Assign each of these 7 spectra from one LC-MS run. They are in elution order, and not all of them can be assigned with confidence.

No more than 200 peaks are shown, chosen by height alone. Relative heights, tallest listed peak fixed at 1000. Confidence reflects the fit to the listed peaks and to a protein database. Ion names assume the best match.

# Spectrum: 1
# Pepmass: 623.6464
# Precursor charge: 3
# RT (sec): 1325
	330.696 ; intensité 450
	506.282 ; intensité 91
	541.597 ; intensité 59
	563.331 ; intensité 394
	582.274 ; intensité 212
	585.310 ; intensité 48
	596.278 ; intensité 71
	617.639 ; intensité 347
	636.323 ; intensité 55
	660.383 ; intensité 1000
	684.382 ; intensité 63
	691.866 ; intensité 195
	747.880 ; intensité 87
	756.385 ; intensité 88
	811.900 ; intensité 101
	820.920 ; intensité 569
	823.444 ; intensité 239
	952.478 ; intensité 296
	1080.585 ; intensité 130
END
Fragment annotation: 563.331 (y5) | 660.383 (y6) | 330.696 (y6++) | 823.444 (y7) | 952.478 (y8) | 1080.585 (y9) | 691.866 (y11++) | 756.385 (y12++) | 820.920 (y13++) | 747.880 (y12-NH3++) | 811.900 (y13-H2O++) | 596.278 (b9-H2O++) | 617.639 (p-H2O+++)
Candidate sequences:
1) EVEEC[Carbamidomethyl]K[Methyl]KEYPGAFIR, 80%
2) EVEEC[Carbamidomethyl]KK[Methyl]EYPGAFIR, 5%
Precursor neutral mass: 1867.917 Da

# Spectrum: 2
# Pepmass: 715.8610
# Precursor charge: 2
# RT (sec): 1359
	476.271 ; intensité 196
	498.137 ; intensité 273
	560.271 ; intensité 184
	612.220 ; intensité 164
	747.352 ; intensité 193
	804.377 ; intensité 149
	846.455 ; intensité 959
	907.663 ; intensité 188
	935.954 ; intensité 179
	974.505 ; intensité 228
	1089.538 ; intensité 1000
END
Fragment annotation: 476.271 (y4) | 846.455 (y8) | 974.505 (y10) | 1089.538 (y11)
Candidate sequences:
1) NNIDGAPSSVELSK, 90%
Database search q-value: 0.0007 | Precursor neutral mass: 1429.707 Da

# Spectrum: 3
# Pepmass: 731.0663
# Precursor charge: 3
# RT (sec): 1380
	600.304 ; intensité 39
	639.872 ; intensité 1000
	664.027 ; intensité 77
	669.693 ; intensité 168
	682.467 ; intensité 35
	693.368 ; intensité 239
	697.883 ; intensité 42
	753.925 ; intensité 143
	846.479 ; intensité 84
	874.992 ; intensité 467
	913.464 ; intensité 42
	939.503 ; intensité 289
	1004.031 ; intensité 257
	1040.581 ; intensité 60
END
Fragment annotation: 639.872 (y11++) | 753.925 (y13++) | 846.479 (y14++) | 874.992 (y15++) | 939.503 (y16++) | 1004.031 (y17++) | 669.693 (y17+++) | 693.368 (y18+++) | 913.464 (b8)
Candidate sequences:
1) LAEEGK[Carbamidomethyl]LDPVVGRQPQIER, 35%
Precursor neutral mass: 2190.177 Da

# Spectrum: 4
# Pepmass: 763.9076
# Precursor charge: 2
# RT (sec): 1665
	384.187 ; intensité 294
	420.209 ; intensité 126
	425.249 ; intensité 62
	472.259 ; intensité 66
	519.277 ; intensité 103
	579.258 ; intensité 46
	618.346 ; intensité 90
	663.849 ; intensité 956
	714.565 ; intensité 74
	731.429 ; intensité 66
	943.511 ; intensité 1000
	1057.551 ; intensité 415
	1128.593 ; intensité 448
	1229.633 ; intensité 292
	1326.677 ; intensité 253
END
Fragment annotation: 420.209 (y4) | 519.277 (y5) | 618.346 (y6) | 731.429 (y7) | 943.511 (y9) | 472.259 (y9++) | 1057.551 (y10) | 1128.593 (y11) | 1229.633 (y12) | 1326.677 (y13) | 663.849 (y13++) | 384.187 (int(PTAN))
Candidate sequences:
1) SLPTANPDLVVSDAK, 99%
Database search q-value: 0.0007 | Precursor neutral mass: 1525.801 Da

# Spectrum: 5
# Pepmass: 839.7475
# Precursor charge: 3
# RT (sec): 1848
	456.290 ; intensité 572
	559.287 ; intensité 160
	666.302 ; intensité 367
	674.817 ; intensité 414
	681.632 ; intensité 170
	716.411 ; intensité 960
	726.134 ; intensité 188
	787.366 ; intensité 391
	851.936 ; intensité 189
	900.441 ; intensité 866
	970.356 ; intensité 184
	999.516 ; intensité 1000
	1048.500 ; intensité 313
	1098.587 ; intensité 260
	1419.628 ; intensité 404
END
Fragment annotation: 787.366 (y7) | 900.441 (y8) | 999.516 (y9) | 1098.587 (y10) | 1048.500 (b9) | 674.817 (b12++) | 1419.628 (b13) | 666.302 (b12-NH3++)
Candidate sequences:
1) NN[Deamidated]GTIIRYDDNAAVVIDQEGNPK, 80%
2) N[Deamidated]NGTIIRYDDNAAVVIDQEGNPK, 10%
Precursor neutral mass: 2516.221 Da

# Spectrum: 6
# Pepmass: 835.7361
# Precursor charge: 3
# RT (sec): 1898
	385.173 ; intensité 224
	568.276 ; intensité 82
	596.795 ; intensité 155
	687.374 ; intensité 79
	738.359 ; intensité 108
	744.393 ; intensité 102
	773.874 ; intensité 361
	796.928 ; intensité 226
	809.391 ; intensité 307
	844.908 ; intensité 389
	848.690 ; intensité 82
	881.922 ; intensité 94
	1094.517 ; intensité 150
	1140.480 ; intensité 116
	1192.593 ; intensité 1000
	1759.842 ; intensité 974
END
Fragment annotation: 744.393 (b7) | 1192.593 (b10) | 596.795 (b10++) | 738.359 (b13++) | 773.874 (b14++) | 809.391 (b15++) | 844.908 (b16++) | 1759.842 (b17) | 1094.517 (y21-H2O++) | 385.173 (int(APSE))
Candidate sequences:
1) AVEIHHGWYVPDAAAAAPSEAVPM[Oxidation], 85%
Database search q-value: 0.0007 | Precursor neutral mass: 2504.186 Da

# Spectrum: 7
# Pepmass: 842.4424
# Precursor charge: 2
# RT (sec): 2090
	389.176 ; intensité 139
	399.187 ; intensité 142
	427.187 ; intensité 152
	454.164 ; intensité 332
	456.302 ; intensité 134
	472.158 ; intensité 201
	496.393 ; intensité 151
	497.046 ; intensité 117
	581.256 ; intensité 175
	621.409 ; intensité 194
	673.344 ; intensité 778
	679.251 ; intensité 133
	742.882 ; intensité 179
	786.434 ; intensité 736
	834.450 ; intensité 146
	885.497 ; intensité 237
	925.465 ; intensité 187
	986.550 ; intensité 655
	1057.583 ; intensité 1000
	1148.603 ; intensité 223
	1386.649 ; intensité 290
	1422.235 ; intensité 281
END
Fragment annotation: 673.344 (y5) | 786.434 (y6) | 885.497 (y7) | 986.550 (y8) | 1057.583 (y9)
Candidate sequences:
1) VTPDDVATVIPNC[Carbamidomethyl]LR[Methyl], 35%
Precursor neutral mass: 1682.870 Da

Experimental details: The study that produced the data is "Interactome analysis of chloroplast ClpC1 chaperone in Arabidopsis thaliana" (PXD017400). The material is from Arabidopsis thaliana. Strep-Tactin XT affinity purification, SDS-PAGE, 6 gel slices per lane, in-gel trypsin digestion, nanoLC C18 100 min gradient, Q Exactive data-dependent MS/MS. The sample: material: rosette leaf, StrepTactin affinity eluate. Proteins were cut into peptides with trypsin. For these measurements the instrument was Q Exactive.